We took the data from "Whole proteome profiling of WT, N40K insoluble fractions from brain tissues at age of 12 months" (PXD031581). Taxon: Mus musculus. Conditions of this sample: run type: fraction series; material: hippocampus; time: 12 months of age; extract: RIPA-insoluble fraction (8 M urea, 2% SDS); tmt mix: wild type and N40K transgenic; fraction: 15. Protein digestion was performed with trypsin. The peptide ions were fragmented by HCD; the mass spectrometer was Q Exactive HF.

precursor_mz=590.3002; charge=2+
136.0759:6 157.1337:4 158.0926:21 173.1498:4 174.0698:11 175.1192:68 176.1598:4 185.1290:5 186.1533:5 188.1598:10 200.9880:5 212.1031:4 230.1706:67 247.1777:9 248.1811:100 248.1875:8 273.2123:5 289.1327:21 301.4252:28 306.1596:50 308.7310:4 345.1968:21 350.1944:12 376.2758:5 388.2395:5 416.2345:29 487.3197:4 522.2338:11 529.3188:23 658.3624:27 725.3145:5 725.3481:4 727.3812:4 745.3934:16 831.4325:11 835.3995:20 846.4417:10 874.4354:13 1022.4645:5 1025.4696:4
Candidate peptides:
1) (tmt)-DALESEMR (prob. 99%)
Theoretical neutral mass: 1178.5804 Da
Error: +4.6 ppm
Intensity explained: 62%
Bond coverage: 7 of 7
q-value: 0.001
Protein match: DnaJ heat shock protein family (Hsp40) member C13 (Dnajc13, D4AFX7)
Location: 791-798
Taxon: Mus musculus
Precursor neutral mass: 1178.586 Da
Peak labels: int. AL-CO (157.1337), y1-NH3+ (158.0926), y1+ (175.1192), int. AL (185.1290), whole tag (230.1706), y2-NH3+ (289.1327), y2+ (306.1596), b1+ (345.1968), a2+ (388.2395), b2+ (416.2345), y4+ (522.2338), b3+ (529.3188), b4+ (658.3624), b5-H2O+ (727.3812), b5+ (745.3934), y7+ (835.3995), a6+ (846.4417), b6+ (874.4354)